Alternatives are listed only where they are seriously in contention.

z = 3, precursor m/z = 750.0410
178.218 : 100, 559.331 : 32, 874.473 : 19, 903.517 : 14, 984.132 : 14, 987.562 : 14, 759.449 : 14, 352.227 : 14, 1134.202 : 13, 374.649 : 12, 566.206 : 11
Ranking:
1) [-17.0265]-QAAPC[+57.0215]VLFFDELDSIAK[+114.0429]AR: 60%
2) anything else: 40%
Peak assignments: 559.331: y4; 874.473: y7; 987.562: y8; 759.449: y6

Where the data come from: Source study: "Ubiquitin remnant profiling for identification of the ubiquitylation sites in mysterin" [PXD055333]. Sample organism: Homo sapiens. The sample: strain: HEK293T; material: cells; genotype: mysterin wild type overexpression; extract: K-ε-GG ubiquitin remnant peptide enrichment. Digested with trypsin. Fragmentation by HCD; spectra measured on Orbitrap Fusion Lumos.